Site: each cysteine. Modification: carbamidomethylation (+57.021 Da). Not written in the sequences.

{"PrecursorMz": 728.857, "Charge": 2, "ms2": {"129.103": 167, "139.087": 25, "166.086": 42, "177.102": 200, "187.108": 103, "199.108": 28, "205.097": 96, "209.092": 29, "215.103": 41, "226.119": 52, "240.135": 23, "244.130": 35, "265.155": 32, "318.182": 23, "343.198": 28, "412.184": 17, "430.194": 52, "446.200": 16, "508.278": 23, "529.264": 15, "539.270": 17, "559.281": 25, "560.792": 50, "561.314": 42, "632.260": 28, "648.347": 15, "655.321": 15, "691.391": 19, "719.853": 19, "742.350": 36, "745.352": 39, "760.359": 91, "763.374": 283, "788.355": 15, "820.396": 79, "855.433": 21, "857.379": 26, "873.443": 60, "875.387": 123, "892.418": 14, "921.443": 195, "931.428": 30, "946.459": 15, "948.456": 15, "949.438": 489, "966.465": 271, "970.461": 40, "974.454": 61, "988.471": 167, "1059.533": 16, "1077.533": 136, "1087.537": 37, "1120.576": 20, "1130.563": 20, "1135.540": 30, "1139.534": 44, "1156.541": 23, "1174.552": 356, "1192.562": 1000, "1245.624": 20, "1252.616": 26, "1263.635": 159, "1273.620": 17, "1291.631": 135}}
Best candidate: GFISRSDGEKDVF
How sure: 99%
Share of listed intensity explained: 70% | Cleavages seen: 10 of 12 | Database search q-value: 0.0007 | Protein match: CSD domain-containing protein (cey-3, P91398) | Organism: Caenorhabditis elegans | Neutral mass: 1455.699 Da | Residues the ladder does not order: G1-F2, S4-R5
Peak annotations:
mz,ion
1192.562,b11
949.438,b9
1174.552,b11-H2O
763.374,b7
177.102,a2
921.443,a9
1263.635,a12
1077.533,b10
1291.631,b12
187.108,DV-CO internal
205.097,b2
820.396,b8
430.194,DGEK internal
1139.534,y10
166.086,y1
561.314,b5
215.103,DV internal
244.130,KD internal
265.155,y2
931.428,b9-H2O
343.198,KDV internal
1252.616,y11
508.278,y4
318.182,b3
719.853,precursor-H2O^2
539.270,b10^2
1273.620,b12-H2O
1059.533,b10-H2O
446.200,SRSD internal
648.347,b6

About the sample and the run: The sample originates from Caenorhabditis elegans. The sample: strain: syp-4::ha(ie29); gfp::cosa-1(meIs8); genotype: HA-tagged SYP-4, GFP-tagged COSA-1; material: meiotic nuclei from germline; time: young adult (48 hours after L1); medium: peptone-enriched nematode growth medium with E. coli OP50; treatment: bait: anti-HA antibody (SYP-4::HA); extract: anti-HA immunoprecipitation, in-gel digestion. Enzyme: chymotrypsin.